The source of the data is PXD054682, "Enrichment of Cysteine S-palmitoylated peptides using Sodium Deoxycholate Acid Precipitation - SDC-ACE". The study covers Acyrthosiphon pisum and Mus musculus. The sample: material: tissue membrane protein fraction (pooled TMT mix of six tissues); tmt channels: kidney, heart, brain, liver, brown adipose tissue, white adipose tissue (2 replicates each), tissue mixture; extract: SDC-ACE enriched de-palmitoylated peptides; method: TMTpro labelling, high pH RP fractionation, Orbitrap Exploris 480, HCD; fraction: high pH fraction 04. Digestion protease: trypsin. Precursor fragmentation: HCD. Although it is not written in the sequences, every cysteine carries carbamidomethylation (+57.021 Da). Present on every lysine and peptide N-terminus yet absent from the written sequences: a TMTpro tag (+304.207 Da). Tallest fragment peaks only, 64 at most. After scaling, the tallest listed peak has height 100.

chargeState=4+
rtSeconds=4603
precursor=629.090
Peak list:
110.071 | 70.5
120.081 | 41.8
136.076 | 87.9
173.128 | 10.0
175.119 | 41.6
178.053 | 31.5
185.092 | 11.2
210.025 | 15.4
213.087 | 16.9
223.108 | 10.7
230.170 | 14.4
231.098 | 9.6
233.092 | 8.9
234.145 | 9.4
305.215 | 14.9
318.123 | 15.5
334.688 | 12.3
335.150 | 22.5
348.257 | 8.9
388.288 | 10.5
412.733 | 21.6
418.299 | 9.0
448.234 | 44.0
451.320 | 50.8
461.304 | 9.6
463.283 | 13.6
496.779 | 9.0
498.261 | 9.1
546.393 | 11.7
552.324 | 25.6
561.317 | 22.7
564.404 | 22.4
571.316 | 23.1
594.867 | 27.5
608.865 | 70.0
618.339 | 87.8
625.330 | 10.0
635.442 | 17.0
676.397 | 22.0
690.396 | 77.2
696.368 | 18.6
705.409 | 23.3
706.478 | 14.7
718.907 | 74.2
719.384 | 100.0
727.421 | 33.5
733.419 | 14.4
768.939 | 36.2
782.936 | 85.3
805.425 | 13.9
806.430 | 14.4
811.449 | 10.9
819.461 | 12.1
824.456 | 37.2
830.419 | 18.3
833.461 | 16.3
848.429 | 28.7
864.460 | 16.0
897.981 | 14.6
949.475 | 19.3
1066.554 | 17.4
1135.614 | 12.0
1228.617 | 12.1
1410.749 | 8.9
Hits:
#1 TGLEIREIYGQTETGLICR [99%]
Modified residues: only the fixed ones; Theoretical neutral mass: 2512.3280 Da; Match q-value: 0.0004; Protein match: Acyl-coenzyme A synthetase ACSM2, mitochondrial (Acsm2, Q8K0L3); Location: 354-372; Observed mass: 2512.331 Da; Residues whose order the peaks leave open: T1-G2, L3-E4, I5-E7
Peaks accounted for: y1 (175.119); y2 (335.150); y3 (448.234); y4 (561.317); y5 (618.339); y6 (719.384); y7 (848.429); y8 (949.475); b2 (463.283); b4 (705.409); b7²⁺ (552.324); b8²⁺ (608.865); b9²⁺ (690.396); b10²⁺ (718.907); b11²⁺ (782.936); b12²⁺ (833.461); b13²⁺ (897.981); y2-NH3 (318.123); y7-H2O (830.419); b12-H2O²⁺ (824.456); int TE-H2O (213.087); int TE (231.098); Imm-Y (136.076); tag ion (305.215)